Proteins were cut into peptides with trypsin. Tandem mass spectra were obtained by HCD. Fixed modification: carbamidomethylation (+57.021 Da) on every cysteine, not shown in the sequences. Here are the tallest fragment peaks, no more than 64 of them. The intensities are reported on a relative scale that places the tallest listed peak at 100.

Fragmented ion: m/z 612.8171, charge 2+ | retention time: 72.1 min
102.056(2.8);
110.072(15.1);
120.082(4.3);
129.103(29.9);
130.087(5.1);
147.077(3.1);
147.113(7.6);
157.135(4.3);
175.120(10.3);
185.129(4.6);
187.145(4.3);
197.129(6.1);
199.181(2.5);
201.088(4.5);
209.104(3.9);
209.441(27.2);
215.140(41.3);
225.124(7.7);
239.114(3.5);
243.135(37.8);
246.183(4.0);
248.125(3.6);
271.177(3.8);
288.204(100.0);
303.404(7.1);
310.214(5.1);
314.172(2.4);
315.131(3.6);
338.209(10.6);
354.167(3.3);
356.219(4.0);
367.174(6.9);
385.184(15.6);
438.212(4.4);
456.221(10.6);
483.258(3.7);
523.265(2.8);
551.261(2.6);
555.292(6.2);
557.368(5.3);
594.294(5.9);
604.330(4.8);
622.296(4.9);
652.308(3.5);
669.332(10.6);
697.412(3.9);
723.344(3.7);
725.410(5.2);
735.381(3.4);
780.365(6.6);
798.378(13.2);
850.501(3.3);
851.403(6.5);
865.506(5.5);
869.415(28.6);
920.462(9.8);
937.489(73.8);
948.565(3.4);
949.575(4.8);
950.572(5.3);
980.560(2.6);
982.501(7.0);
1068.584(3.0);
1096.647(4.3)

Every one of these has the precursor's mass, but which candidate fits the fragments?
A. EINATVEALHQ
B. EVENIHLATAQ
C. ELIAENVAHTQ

C = ELIAENVAHTQ.

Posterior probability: 99%
Peak annotations:
m/z 147.077: y1
m/z 248.125: y2
m/z 385.184: y3
m/z 456.221: y4
m/z 555.292: y5
m/z 669.332: y6
m/z 798.378: y7
m/z 869.415: y8
m/z 982.501: y9
m/z 243.135: b2
m/z 356.219: b3
m/z 367.174: y3-H2O
m/z 438.212: y4-H2O
m/z 652.308: y6-NH3
m/z 780.365: y7-H2O
m/z 851.403: y8-H2O
m/z 225.124: b2-H2O
m/z 338.209: b3-H2O
m/z 102.056: a1
m/z 215.140: a2
m/z 314.172: int. IAE
m/z 315.131: int. AEN
m/z 110.072: imm H